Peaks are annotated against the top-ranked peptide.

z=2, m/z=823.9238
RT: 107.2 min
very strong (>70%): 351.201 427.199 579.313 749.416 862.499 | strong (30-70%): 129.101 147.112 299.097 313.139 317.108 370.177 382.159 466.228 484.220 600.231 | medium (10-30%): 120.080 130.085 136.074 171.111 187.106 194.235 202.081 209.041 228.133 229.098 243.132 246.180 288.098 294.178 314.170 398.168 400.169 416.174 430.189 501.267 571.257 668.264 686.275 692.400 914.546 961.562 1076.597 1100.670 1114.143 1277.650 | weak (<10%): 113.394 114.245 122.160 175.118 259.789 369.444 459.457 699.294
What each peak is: [(147.112, "y1"), (294.178, "y2"), (351.201, "y3"), (466.228, "y4"), (579.313, "y5"), (692.400, "y6"), (749.416, "y7"), (862.499, "y8"), (961.562, "y9"), (1076.597, "y10"), (1277.650, "y13"), (370.177, "b3"), (427.199, "b4"), (484.220, "b5"), (571.257, "b6"), (686.275, "b7"), (129.101, "y1-H2O"), (130.085, "y1-NH3"), (668.264, "b7-H2O"), (229.098, "a2"), (171.111, "LG internal"), (202.081, "GGS internal"), (228.133, "LGG internal"), (317.108, "GGSD internal"), (120.080, "imm(F)")]
Likeliest peptide: C[Pyro-carbamidomethyl]ILGGSDVLGIIDGFK - favoured, 70%; or another sequence or form - outside chance, 30%

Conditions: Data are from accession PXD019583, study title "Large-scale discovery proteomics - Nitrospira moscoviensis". Sample species: Nitrospira moscoviensis. Conditions of this sample: run type: fraction series; strain: M-1; genome: NZ_CP011801.1; material: cells; medium: NOB mineral salts medium with nitrite; setting: membrane bioreactor, steady state; extract: soluble protein fraction, high pH reversed-phase fractionated; fraction: high pH fraction 6. The digest was prepared with trypsin. Instrument = Q Exactive.